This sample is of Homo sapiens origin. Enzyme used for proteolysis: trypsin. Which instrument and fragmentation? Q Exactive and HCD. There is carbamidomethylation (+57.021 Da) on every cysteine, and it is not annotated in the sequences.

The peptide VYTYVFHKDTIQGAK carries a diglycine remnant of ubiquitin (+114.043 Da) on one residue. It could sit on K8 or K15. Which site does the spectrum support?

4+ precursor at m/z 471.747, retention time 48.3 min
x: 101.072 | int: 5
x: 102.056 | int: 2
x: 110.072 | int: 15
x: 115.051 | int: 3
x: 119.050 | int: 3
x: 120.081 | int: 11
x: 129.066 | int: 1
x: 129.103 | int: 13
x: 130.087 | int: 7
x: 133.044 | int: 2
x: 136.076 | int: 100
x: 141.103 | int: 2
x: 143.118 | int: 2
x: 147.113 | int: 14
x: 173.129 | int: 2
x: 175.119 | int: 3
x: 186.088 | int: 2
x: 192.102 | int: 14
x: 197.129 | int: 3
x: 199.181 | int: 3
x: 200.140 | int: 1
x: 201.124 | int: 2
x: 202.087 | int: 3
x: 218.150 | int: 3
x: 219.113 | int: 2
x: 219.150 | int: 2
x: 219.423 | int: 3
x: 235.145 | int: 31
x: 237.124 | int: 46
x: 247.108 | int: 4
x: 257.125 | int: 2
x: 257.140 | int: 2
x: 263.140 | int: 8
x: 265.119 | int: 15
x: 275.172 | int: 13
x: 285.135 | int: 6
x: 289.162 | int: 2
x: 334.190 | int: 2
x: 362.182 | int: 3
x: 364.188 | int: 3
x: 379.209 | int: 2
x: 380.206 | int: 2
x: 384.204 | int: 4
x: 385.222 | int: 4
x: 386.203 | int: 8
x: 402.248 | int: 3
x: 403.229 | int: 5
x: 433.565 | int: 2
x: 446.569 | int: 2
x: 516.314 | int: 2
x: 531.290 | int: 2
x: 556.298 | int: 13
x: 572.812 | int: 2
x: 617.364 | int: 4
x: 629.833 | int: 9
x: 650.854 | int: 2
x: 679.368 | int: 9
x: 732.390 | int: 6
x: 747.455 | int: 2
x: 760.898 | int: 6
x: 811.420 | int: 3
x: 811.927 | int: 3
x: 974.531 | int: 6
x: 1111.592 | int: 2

site: K8 | peptide: VYTYVFHK(gg)DTIQGAK. Fits K8, not K15: y1 at 147.113, y3 at 275.172 and y7 at 732.390.

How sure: 99%
Ions assigned: imm. Q 101.072, imm. H 110.072, imm. F 120.081, int. GA 129.066, y1-H2O 129.103, y1-NH3 130.087, imm. Y 136.076, y1 147.113, int. QG 186.088, y2-H2O 200.140, y2-NH3 201.124, y2 218.150, a2 235.145, int. YT-CO 237.124, int. YT-H2O 247.108, int. QGA 257.125, int. FH-CO 257.140, b2 263.140, int. YT 265.119, y3 275.172, int. FH 285.135, b3 364.188, int. HK(gg) 380.206, int. VFH 384.204, y4-H2O 385.222, y4-NH3 386.203, y4 403.229, y5 516.314, y9++ 556.298, y6 617.364, y10++ 629.833, y11++ 679.368, y7 732.390, y12++ 760.898, y13++ 811.420, y13++ 13C 811.927, y8 974.531, y9 1111.592